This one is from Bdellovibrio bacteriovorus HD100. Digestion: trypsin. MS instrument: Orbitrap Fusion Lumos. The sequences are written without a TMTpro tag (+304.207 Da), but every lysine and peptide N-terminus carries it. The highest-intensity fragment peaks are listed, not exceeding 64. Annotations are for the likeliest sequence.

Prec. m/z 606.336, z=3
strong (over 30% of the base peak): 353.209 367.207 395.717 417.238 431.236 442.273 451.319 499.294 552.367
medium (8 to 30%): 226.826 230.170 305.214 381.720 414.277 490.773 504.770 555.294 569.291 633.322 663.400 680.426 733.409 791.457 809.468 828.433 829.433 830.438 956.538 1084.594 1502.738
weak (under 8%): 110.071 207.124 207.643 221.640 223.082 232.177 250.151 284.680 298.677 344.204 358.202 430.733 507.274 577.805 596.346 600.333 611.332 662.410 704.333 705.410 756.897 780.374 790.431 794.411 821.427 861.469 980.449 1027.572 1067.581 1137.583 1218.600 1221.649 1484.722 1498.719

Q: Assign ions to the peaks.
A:
451.319 y1
552.367 y2
680.426 y3
809.468 y4
956.538 y5
1027.572 y6
1084.594 y7
1221.649 y8
611.332 y8 2+
442.273 b1
221.640 b1 2+
499.294 b2
250.151 b2 2+
596.346 b3
298.677 b3 2+
733.409 b4
367.207 b4 2+
790.431 b5
395.717 b5 2+
861.469 b6
431.236 b6 2+
504.770 b7 2+
1137.583 b8
569.291 b8 2+
633.322 b9 2+
662.410 y3-H2O
663.400 y3-NH3
791.457 y4-H2O
358.202 b4-H2O 2+
414.277 a1
705.410 a4
600.333 p-H2O 3+
110.071 imm(H)
305.214 whole tag

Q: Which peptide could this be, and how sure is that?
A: HGPHGAFEQTK
Confidence in the match: confident

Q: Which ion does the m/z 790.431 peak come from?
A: Peak m/z 790.431 -> b5: the first 5 residues (HGPHG), charge 1+.

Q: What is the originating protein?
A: Ribonucleoside-diphosphate reductase (nrdA, Q6MLM3), residues 552 to 562.